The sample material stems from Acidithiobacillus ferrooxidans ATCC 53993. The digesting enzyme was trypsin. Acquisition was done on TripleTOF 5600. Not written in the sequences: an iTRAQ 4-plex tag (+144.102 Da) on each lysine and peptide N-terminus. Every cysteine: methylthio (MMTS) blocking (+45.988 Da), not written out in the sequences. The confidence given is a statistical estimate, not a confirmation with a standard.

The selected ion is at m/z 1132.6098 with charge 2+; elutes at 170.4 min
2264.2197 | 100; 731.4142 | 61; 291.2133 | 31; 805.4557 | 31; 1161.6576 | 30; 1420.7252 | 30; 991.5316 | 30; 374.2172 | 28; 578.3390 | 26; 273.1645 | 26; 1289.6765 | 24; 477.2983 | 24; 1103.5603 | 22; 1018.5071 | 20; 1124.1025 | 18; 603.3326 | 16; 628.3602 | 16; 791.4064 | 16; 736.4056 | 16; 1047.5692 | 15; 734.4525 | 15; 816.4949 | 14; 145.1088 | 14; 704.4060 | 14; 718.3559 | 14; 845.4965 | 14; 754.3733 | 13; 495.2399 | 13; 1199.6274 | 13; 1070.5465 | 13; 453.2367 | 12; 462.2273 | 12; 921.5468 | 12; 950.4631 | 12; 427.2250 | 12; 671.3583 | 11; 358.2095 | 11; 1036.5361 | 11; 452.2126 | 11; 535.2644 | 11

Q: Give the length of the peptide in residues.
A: A total of 18 residues.

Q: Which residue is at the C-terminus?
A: Lysine (K)

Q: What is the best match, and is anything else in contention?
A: QTPLFLMQGLADAGVTWK
Est. probability: 0.99

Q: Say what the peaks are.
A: 145.1088: intact tag; 273.1645: b1; 291.2133: y1; 358.2095: int(PLF); 374.2172: b2; 477.2983: y2; 578.3390: y3; 731.4142: b5; 805.4557: y6; 991.5316: y8; 1124.1025: precursor-NH3++; 1161.6576: y10; 1289.6765: y11; 1420.7252: y12; 2264.2197: precursor

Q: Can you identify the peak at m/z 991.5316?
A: For m/z 991.5316, the assignment is y8: the last 8 residues (ADAGVTWK), charge 1+.

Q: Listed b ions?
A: b1, b2 and b5.

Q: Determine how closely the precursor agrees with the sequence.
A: The computed m/z is 1132.6212; the error is therefore -10.1 ppm.

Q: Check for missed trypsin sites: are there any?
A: None.